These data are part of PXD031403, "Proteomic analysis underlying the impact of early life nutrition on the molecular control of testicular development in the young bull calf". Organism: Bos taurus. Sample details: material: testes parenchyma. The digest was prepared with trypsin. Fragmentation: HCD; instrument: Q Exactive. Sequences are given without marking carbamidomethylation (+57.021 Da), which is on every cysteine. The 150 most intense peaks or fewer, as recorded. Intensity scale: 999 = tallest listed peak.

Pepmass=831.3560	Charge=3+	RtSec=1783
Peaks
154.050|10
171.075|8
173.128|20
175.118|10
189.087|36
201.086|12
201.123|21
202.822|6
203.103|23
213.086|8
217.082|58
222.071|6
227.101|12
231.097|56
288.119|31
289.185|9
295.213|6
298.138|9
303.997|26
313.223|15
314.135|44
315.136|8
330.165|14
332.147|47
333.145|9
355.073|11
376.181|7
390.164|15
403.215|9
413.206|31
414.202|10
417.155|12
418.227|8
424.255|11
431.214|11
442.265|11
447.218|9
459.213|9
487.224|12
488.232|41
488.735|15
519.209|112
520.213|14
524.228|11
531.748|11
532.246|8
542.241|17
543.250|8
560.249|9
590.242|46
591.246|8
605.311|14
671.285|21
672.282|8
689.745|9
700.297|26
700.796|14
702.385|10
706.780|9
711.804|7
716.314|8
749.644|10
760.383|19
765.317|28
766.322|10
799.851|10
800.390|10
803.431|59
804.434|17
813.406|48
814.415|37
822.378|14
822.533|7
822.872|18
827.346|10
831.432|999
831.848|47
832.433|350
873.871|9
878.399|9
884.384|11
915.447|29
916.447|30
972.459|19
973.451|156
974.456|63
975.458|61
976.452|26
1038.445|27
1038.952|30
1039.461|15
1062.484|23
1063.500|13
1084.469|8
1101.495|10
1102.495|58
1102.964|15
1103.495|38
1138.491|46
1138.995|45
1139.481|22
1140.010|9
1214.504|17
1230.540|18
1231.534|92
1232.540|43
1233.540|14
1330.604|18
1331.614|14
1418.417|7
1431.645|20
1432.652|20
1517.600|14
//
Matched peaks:
ion	m/z
y4	376.181
y5	447.218
y8	765.317
y9	878.399
y10²⁺	488.232
y11	1062.484
y11²⁺	531.748
y21²⁺	1038.445
y22²⁺	1102.964
y23²⁺	1138.491
b2	217.082
b3	288.119
b4	417.155
b9	884.384
b12	1214.504
b15	1517.600
b14-H2O²⁺	706.780
a2	189.087
internal ESP	314.135
internal ESP 13C	315.136
y10²⁺ 13C	488.735
y11²⁺ 13C	532.246
y8 13C	766.322
y21²⁺ 13C	1038.952
y21²⁺ 13C2	1039.461
y23²⁺ 13C	1138.995
Suggested sequence: SEAESSGVHSQDSESPICSAAGGDK
Confidence: 90%
Runners-up: n/a
Calculated monoisotopic mass: 2491.0405 Da | Precursor mass error: +2.3 ppm | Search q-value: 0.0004 | Source protein: A-kinase anchoring protein 13 (AKAP13, A0A3Q1MRE3) | Location: 703-727 | Precursor neutral mass: 2491.046 Da